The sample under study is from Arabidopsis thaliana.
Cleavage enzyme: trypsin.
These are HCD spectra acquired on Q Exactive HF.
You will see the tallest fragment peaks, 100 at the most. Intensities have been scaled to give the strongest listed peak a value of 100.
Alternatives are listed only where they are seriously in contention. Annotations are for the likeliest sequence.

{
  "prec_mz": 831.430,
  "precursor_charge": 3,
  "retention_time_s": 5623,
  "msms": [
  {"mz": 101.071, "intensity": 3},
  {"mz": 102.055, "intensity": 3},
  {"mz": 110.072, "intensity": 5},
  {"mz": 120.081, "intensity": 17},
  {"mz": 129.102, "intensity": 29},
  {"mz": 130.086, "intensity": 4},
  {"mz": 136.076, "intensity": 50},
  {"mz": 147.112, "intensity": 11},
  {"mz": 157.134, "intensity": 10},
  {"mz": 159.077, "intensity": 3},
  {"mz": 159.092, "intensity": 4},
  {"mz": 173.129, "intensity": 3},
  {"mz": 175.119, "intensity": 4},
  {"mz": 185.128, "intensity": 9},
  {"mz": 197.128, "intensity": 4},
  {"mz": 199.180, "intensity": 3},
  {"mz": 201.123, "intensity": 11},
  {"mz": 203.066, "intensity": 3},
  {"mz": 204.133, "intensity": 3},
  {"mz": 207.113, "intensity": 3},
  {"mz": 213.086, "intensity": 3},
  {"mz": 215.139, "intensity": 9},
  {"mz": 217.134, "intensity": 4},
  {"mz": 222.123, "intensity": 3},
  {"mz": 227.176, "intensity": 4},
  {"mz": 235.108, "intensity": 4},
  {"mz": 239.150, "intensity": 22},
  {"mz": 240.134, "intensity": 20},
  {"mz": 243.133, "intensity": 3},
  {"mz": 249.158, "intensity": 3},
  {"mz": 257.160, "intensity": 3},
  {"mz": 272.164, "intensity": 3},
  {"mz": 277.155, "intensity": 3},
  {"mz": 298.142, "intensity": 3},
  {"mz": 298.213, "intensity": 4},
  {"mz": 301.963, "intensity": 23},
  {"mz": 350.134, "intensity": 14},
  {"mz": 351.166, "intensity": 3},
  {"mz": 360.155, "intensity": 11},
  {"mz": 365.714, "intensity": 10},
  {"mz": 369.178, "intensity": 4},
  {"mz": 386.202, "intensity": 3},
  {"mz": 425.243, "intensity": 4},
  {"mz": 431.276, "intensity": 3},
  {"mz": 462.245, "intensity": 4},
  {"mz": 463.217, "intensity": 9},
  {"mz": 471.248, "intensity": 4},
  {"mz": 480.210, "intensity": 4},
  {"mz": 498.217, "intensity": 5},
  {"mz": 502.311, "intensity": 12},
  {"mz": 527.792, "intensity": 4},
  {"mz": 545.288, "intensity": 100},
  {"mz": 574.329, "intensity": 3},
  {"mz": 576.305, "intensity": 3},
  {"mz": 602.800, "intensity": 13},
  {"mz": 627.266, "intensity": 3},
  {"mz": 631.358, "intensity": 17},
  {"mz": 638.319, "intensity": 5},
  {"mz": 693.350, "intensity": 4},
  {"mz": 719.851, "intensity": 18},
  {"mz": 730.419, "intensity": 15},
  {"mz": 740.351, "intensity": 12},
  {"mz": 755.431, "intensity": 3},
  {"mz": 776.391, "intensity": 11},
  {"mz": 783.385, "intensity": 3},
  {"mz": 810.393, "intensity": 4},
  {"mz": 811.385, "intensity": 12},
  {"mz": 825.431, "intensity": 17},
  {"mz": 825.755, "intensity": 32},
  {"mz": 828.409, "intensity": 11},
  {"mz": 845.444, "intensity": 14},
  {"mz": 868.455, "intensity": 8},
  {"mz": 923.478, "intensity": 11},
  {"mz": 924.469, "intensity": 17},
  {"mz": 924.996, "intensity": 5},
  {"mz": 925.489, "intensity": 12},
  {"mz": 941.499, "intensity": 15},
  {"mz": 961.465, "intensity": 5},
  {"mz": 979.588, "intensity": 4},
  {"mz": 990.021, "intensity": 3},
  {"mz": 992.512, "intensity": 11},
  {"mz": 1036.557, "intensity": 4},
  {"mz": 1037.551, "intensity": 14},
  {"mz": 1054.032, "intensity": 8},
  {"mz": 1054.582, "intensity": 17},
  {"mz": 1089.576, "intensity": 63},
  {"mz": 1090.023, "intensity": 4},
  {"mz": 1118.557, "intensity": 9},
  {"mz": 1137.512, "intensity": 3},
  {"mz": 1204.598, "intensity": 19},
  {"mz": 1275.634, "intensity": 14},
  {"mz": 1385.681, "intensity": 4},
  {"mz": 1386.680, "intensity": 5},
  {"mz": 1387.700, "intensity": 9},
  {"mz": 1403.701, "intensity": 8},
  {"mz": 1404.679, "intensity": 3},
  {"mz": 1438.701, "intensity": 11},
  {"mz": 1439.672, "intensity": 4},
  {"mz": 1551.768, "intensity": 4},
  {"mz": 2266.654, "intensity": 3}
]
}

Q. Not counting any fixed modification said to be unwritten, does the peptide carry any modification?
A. Modifications to report: none.

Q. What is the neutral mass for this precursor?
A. 2491.268 Da; that is (m/z − 1.00728) times 3.

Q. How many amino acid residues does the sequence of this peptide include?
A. Length: 21 residues.

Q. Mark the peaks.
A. 147.112 y1; 431.276 y3; 502.311 y4; 631.358 y5; 730.419 y6; 365.714 y6(2+); 845.444 y7; 992.512 y8; 1089.576 y9; 545.288 y9(2+); 1204.598 y10; 602.800 y10(2+); 1275.634 y11; 638.319 y11(2+); 1438.701 y12; 719.851 y12(2+); 1551.768 y13; 776.391 y13(2+); 868.455 y15(2+); 924.996 y16(2+); 1054.032 y18(2+); 1118.557 y19(2+); 257.160 b2; 386.202 b3; 828.409 b7; 941.499 b8; 471.248 b8(2+); 1054.582 b9; 527.792 b9(2+); 1403.701 b12; 129.102 y1-H2O; 130.086 y1-NH3; 239.150 b2-H2O; 240.134 b2-NH3; 120.081 b2-H2O(2+); 369.178 b3-NH3; 498.217 b4-NH3; 627.266 b5-NH3; 740.351 b6-NH3; 810.393 b7-H2O; 811.385 b7-NH3; 923.478 b8-H2O; 924.469 b8-NH3; 462.245 b8-H2O(2+); 1036.557 b9-H2O; 1037.551 b9-NH3; 1385.681 b12-H2O; 1386.680 b12-NH3; 693.350 b12-H2O(2+); 101.071 a1; 825.431 parent-H2O(3+); 825.755 parent-NH3(3+); 157.134 internal-LA-CO; 185.128 internal-LA; 199.180 internal-LL-CO; 207.113 internal-YA-CO; 213.086 internal-DP; 215.139 internal-EL-CO; 227.176 internal-LL; 235.108 internal-YA; 243.133 internal-EL; 249.158 internal-LY-CO; 277.155 internal-LY; 298.213 internal-LAL; 350.134 internal-YAD; 360.155 internal-DPF; 463.217 internal-LYAD; 102.055 immonium E; 136.076 immonium Y

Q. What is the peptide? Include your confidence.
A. QKEEELALLYADPFDVEAQRK
Estimated confidence: 99%

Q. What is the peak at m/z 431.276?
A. m/z 431.276 is y3: the last 3 residues (QRK), charge 1+.

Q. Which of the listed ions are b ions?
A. b2, b3, b7, b8, b9 and b12.

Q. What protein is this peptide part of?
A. Protein DNA-DAMAGE INDUCIBLE 1 (DDI1, Q1EBV4), residues 151 to 171 (not unique: other genes encoding it, 1).

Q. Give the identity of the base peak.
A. m/z 545.288, ion y9(2+), the last 9 residues (PFDVEAQRK), charge 2+.